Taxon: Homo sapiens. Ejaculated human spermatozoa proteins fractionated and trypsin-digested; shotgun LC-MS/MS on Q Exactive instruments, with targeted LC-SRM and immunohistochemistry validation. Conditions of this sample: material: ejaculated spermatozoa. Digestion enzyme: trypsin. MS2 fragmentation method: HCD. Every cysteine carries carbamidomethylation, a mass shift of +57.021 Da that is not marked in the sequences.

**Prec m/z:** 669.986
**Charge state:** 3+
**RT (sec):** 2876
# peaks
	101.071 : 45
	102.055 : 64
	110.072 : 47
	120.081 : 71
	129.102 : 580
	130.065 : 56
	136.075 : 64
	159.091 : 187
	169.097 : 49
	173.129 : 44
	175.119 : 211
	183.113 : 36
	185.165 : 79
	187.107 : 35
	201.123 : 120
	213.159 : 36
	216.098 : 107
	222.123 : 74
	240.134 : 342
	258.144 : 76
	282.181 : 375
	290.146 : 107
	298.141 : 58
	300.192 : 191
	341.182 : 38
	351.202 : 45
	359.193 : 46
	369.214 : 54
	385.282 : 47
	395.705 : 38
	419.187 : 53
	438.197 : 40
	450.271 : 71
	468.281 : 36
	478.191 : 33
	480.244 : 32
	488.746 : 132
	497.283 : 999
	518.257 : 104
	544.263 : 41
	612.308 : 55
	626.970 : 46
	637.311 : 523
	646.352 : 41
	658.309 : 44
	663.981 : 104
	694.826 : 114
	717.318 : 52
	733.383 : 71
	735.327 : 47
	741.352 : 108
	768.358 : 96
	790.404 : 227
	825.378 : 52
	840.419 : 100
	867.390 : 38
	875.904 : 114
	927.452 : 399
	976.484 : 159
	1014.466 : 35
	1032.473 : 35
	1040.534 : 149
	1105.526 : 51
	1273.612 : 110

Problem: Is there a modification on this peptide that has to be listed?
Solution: No modification to report.

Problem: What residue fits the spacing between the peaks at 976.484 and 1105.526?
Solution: Spacing 129.042 -> glutamate (E), residue mass 129.043.

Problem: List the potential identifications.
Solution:
1. EKTNFDPAEWGSKVEDR (99%)

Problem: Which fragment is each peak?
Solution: 175.119 [y1], 290.146 [y2], 419.187 [y3], 518.257 [y4], 646.352 [y5], 733.383 [y6], 790.404 [y7], 395.705 [y7++], 976.484 [y8], 488.746 [y8++], 1105.526 [y9], 1273.612 [y11], 637.311 [y11++], 694.826 [y12++], 768.358 [y13++], 825.378 [y14++], 875.904 [y15++], 626.970 [y16+++], 258.144 [b2], 359.193 [b3], 735.327 [b6], 544.263 [y9-H2O++], 867.390 [y15-NH3++], 240.134 [b2-H2O], 341.182 [b3-H2O], 717.318 [b6-H2O], 102.055 [a1], 663.981 [p-H2O+++], 169.097 [int. PA], 216.098 [int. TN], 298.141 [int. PAE], 478.191 [int. TNFD], 120.081 [imm. F], 159.091 [imm. W]